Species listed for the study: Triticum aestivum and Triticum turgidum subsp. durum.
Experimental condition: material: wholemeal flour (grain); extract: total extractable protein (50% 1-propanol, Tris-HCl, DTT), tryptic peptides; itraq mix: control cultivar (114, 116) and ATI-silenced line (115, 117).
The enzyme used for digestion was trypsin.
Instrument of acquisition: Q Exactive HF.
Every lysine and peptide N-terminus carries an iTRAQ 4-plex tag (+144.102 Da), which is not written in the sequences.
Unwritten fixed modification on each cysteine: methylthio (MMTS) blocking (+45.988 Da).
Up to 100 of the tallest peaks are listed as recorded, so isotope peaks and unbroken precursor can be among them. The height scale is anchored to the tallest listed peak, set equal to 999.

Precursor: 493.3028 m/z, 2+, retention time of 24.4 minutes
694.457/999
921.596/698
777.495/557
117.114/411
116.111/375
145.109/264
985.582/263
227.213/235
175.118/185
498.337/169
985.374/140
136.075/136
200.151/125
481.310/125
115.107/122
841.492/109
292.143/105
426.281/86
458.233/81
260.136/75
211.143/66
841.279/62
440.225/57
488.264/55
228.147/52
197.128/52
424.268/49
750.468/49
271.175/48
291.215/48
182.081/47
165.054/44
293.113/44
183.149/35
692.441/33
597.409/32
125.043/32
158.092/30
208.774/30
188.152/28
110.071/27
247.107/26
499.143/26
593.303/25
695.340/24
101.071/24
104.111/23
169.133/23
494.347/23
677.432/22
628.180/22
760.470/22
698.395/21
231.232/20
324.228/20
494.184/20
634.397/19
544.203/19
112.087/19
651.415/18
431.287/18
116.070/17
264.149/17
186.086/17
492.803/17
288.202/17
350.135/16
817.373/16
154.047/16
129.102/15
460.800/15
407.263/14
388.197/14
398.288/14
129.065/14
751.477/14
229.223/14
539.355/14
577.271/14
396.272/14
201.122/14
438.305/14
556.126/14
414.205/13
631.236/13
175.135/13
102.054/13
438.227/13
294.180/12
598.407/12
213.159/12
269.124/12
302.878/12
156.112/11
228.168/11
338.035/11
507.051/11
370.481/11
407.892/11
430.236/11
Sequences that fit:
1. M[Oxidation]PVPIIR (high, 98%)
PTMs: oxidation on M1 | Precursor mass error: -0.2 ppm | Bonds covered: 5 of 6 | Precursor neutral mass: 984.591 Da | Residues whose order the peaks leave open: P4-I5
What each peak is: 112.087 imm. R-NH3, 115.107 reporter, 116.111 reporter, 117.114 reporter, 145.109 cleaved tag, 158.092 y1-NH3, 175.118 y1, 264.149 a1, 271.175 y2-NH3, 288.202 y2, 292.143 b1, 294.180 internal PVP, 324.228 internal PII, 407.263 internal PVPI, 424.268 b3-CH4SO, 481.310 y4-NH3, 488.264 b3, 498.337 y4, 597.409 y5, 598.407 y5 isotope, 634.397 b5-CH4SO, 677.432 y6-NH3, 694.457 y6, 698.395 b5